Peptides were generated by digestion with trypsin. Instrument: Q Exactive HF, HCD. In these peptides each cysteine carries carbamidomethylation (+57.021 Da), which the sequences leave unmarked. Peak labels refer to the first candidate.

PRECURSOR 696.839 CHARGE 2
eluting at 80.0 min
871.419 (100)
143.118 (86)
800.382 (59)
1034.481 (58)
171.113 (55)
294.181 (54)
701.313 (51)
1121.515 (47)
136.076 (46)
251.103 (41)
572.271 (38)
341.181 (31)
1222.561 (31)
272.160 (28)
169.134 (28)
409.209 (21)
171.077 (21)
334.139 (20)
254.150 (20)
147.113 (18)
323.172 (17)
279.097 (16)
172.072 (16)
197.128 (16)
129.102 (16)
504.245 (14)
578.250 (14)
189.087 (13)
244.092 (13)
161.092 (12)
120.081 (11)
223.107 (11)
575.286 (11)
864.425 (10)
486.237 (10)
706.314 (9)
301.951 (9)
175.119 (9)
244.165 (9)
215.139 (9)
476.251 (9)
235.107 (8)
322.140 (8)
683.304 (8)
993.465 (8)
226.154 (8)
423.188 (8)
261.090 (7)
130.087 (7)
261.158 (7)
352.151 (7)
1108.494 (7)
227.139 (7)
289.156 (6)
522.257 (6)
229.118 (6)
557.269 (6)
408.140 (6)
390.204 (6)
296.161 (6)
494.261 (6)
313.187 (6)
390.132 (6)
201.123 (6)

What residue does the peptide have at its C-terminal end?
K, that is, lysine.

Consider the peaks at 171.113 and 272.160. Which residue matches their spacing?
The difference is 101.047, which corresponds to threonine (T), residue mass 101.048.

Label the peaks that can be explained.
147.113: y1+ +K
294.181: y2+ +F
409.209: y3+ +D
572.271: y4+ +Y
701.313: y5+ +E
800.382: y6+ +V
871.419: y7+ +A
1034.481: y8+ +Y
1121.515: y9+ +S
1222.561: y10+ +T
171.113: b2+ +GL
272.160: b3+ +T
522.257: b5+ +SY
129.102: y1-H2O+
130.087: y1-NH3+
683.304: y5-H2O+
254.150: b3-H2O+
341.181: b4-H2O+
504.245: b5-H2O+
575.286: b6-H2O+
143.118: a2+
244.165: a3+
494.261: a5+
161.092: int TS-CO
171.077: int TS-H2O
189.087: int TS
197.128: int LT-H2O
201.123: int VE-CO
215.139: int LT
223.107: int SY-CO
229.118: int VE
235.107: int YA
251.103: int SY
279.097: int YD
322.140: int SYA
334.139: int TSY-H2O
352.151: int TSY
390.132: int EYD-H2O
408.140: int EYD
423.188: int TSYA
120.081: immonium F
136.076: immonium Y

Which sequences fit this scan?
GLTSYAVEYDFK
Reliability: 99%
Also possible: n/a

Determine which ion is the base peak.
That peak, m/z 871.419, is y7+: the last 7 residues (AVEYDFK), charge 1+.

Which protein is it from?
GDSL esterase/lipase EXL6 (EXL6, Q93X94), residues 255 to 266 (shared; other genes: 2).

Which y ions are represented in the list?
y1, y2, y3, y4, y5, y6, y7, y8, y9 and y10.

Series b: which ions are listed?
b2, b3 and b5.